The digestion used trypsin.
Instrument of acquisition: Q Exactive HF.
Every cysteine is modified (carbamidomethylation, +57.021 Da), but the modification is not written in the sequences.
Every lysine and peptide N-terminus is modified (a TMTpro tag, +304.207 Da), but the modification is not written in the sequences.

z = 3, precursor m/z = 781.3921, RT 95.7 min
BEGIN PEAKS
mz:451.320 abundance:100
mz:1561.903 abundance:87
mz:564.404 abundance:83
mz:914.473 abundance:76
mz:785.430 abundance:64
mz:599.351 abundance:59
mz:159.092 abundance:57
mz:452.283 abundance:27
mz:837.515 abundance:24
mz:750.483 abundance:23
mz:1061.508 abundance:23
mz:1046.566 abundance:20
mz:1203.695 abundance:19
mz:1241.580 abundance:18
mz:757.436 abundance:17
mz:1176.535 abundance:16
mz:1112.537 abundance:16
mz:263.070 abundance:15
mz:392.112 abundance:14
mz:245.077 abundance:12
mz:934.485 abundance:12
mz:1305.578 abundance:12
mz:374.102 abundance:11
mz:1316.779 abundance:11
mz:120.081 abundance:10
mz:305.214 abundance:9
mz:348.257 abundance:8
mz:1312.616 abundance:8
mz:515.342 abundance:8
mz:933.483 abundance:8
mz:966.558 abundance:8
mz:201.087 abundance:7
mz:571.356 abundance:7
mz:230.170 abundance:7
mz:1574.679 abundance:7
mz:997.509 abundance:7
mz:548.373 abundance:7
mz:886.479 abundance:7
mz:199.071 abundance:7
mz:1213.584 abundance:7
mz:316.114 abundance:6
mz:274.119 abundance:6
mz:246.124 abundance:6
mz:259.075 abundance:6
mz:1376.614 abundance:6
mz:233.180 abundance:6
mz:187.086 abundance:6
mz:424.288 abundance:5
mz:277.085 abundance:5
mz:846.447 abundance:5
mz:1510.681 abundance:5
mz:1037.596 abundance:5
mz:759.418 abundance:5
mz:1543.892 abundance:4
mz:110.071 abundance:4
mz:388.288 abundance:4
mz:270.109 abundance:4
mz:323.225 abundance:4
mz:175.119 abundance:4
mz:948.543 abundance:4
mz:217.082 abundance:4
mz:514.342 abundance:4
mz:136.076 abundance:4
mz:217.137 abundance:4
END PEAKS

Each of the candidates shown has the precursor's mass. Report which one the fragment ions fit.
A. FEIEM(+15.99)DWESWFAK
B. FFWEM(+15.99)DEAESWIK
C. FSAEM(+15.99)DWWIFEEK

Answer: B

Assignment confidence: near certain
Marked peaks: y1 at 451.320, y2 at 564.404, y3 at 750.483, y4 at 837.515, y5 at 966.558, y6 at 1037.596, b1 at 452.283, b2 at 599.351, b3 at 785.430, b4 at 914.473, b5 at 1061.508, b6 at 1176.535, b7 at 1305.578, b8 at 1376.614, y5-H2O at 948.543, b5-CH4SO at 997.509, b6-CH4SO at 1112.537, b7-CH4SO at 1241.580, b8-CH4SO at 1312.616, b10-H2O at 1574.679, a1 at 424.288, a2 at 571.356, a3 at 757.436, a4 at 886.479, int(ES-H2O) at 199.071, int(EA) at 201.087, int(ES) at 217.082, int(DE) at 245.077, int(SW-CO) at 246.124, int(EM(+15.99)-H2O) at 259.075, int(M(+15.99)D) at 263.070, int(SW) at 274.119, int(EM(+15.99)) at 277.085, int(DEA) at 316.114, int(EM(+15.99)D-H2O) at 374.102, int(EM(+15.99)D) at 392.112, imm(F) at 120.081, imm(W) at 159.092, cleaved tag at 305.214